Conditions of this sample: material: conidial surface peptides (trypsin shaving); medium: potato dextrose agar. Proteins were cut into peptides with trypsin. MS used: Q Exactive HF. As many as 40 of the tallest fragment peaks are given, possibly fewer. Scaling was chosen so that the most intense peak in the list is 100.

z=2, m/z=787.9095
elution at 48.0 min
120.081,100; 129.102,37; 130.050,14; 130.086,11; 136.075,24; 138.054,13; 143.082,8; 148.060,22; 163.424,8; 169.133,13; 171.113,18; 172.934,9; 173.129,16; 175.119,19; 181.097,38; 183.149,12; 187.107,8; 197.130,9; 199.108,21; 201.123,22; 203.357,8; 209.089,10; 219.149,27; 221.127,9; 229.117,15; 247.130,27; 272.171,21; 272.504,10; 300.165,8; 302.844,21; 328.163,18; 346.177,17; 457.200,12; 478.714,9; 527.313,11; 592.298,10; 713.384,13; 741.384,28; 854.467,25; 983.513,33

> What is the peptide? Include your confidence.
{"AAQGEKGVIEPTFVE": 0.99}

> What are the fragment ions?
{"y1": 148.060, "y2": 247.130, "y5": 592.298, "b2": 143.082, "b4": 328.163, "b5": 457.200, "b8": 741.384, "b9": 854.467, "b10": 983.513, "y1-H2O": 130.050, "y2-H2O": 229.117, "a4": 300.165, "internal PT-CO": 171.113, "internal PT-H2O": 181.097, "internal PT": 199.108, "internal PTF": 346.177, "F immonium": 120.081}

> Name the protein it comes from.
Malate dehydrogenase (CNMCM8927_004956, A0AAN5YW81, Aspergillus lentulus), residues 264 to 278; the same sequence is also encoded elsewhere (other genes: 3).

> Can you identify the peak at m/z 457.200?
You are looking at b5 at m/z 457.200, which corresponds to the first 5 residues (AAQGE), charge 1+.

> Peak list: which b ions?
b2, b4, b5, b8, b9 and b10.